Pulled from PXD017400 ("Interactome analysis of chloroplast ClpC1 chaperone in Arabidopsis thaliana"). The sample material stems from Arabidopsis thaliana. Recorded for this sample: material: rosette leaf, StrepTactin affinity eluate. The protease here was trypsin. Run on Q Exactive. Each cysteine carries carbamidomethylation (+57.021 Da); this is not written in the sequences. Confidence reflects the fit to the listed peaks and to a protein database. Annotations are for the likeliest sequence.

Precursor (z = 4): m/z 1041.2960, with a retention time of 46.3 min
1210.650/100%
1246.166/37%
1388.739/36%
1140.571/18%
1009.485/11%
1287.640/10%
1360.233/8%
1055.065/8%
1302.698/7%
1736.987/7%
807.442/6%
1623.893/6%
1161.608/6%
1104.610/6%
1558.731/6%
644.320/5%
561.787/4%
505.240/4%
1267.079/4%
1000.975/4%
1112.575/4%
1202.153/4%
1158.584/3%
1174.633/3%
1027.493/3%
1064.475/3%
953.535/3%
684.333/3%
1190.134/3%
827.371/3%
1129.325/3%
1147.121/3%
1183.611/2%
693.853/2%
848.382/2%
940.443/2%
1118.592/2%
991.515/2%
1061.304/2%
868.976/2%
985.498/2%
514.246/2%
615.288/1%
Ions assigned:
1210.650,y23(2+)
1246.166,y24(2+)
1388.739,y27(2+)
1140.571,b11
1009.485,b10-18
1287.640,b12
1360.233,y26(2+)
1055.065,y20(2+)
1302.698,y25(2+)
1736.987,y16
807.442,y23(3+)
1623.893,y15
1104.610,y21(2+)
1558.731,b15
644.320,b12(2+)
561.787,b11-18(2+)
505.240,b10-18(2+)
1112.575,a11
1202.153,y23-17(2+)
1027.493,b10
827.371,b8
693.853,b13(2+)
940.443,b9
868.976,y16(2+)
514.246,b10(2+)
615.288,b6
Leading candidate: RASENGPDLSIFVGDLAPDVSDAVLLETFAGRYPSVKGAK (strong)
Chemical formula: C185H293N49O60
Backbone bonds with an ion: 15 of 39
Neutral mass: 4161.155 Da
Order not fixed by the main ion series: R1-G6, P7-D8, P18-D19, S21-V24, L26-K40